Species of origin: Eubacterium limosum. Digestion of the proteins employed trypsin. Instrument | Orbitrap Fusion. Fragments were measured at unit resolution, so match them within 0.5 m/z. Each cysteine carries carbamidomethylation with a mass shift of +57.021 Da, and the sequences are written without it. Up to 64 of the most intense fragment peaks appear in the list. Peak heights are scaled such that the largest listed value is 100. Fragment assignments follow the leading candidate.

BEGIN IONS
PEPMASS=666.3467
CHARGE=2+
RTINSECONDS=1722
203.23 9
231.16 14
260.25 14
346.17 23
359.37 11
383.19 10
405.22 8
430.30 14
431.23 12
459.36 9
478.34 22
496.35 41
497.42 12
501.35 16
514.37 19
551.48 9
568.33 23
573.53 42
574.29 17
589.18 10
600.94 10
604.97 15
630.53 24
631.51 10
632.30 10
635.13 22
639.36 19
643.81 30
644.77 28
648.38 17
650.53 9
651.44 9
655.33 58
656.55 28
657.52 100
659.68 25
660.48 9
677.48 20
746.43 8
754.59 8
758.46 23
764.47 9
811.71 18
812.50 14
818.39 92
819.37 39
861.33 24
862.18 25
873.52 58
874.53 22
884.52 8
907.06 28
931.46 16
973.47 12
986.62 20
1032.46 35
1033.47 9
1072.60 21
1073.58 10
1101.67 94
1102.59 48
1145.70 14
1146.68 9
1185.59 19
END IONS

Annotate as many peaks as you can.
y2 at 260.25, y3 at 359.37, y4 at 430.30, y5 at 501.35, y6 at 630.53, y7 at 758.46, y8 at 873.52, y9 at 986.62, y10 at 1101.67, y10++ at 551.48, y11++ at 600.94, b2 at 231.16, b3 at 346.17, b4 at 459.36, b5 at 574.29, b9 at 973.47, b10 at 1072.60, b11 at 1185.59, b8-H2O at 884.52, a2 at 203.23, prec-H2O++ at 657.52, y6 isotope at 631.51, y8 isotope at 874.53, b10 isotope at 1073.58, y10 isotope at 1102.59

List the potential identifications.
MVDLDQEAAVLK (prob. 99%)

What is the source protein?
DNA-directed RNA polymerase subunit beta' (rpoC, A0ABT5US91), residues 182 to 193.

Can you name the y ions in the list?
y2, y3, y4, y5, y6, y7, y8, y9, y10 and y11.

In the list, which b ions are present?
b2, b3, b4, b5, b9, b10 and b11.